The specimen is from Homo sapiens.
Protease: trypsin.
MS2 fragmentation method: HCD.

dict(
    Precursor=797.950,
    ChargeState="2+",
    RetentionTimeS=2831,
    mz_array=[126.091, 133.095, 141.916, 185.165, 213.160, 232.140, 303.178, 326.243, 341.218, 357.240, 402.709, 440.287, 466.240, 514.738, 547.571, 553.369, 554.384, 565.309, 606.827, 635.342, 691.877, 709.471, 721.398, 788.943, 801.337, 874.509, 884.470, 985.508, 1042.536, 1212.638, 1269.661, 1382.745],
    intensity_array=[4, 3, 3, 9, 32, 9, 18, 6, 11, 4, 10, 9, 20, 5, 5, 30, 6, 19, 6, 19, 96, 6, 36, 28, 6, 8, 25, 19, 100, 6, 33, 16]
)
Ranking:
#1 LVLGK[Acetyl]GTYGVVYAGR 0.99
Chemical formula: C74H119N19O20; Monoisotopic mass: 1593.8879 Da; Explained intensity: 92%; Organism: Homo sapiens; Measured neutral mass: 1593.885 Da; Order taken from the database: L1-V2, G9-V10, G14-R15
Fragment ions: y10 at 1042.536 | y13 2+ at 691.877 | y7 at 721.398 | y12 at 1269.661 | b2 at 213.160 | b5 at 553.369 | parent-H2O 2+ at 788.943 | y8 at 884.470 | y4 at 466.240 | y9 at 985.508 | y5 at 565.309 | y12 2+ at 635.342 | y3 at 303.178 | y13 at 1382.745 | int. LGK[Acetyl] at 341.218 | y2 at 232.140 | a2 at 185.165 | int. VLGK[Acetyl] at 440.287 | b8 at 874.509 | y11 2+ at 606.827 | b3 at 326.243 | y11 at 1212.638 | imm. K(ac)-NH3 at 126.091